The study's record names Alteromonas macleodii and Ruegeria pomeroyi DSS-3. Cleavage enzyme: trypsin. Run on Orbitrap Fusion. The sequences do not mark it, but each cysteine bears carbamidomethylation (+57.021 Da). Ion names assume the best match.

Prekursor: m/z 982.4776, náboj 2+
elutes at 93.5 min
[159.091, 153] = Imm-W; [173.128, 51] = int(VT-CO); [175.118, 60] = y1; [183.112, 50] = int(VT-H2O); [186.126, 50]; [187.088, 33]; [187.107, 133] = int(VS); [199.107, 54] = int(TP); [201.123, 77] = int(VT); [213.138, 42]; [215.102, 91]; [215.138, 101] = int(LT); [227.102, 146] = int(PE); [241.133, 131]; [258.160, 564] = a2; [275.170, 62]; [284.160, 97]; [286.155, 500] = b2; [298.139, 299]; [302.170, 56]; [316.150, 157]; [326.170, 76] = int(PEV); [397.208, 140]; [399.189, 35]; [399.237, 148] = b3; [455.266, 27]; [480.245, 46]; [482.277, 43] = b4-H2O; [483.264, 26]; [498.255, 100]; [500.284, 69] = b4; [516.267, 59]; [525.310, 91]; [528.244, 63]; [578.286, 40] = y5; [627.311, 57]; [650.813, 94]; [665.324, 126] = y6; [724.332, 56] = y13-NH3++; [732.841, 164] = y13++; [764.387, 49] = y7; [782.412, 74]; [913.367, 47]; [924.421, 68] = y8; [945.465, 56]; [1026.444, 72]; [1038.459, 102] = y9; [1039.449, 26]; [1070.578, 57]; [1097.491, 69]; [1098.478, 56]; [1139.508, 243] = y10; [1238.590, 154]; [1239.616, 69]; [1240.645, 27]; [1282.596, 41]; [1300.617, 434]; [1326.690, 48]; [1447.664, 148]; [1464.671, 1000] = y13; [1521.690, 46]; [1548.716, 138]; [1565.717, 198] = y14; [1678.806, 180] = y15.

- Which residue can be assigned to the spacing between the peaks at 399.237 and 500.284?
  Taking the difference yields 101.047, in agreement with threonine (T), residue mass 101.048.

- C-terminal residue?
  R (arginine).

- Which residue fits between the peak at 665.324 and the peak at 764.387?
  Between the peaks lies a gap of 99.063, matching valine (V), for which the residue mass is 99.068.

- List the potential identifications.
  WVLTPEVTNCVSNSTTR (almost certain, 99%)

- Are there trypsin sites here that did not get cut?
  Count: 0.

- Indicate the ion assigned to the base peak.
  m/z 1464.671: y13, the last 13 residues (PEVTNCVSNSTTR), charge 1+.

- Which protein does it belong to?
  Hydrolase, carbon-nitrogen family (SPO0069, Q5LWM4, Ruegeria pomeroyi), residues 35 to 51.

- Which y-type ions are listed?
  y1, y5, y6, y7, y8, y9, y10, y13, y14 and y15.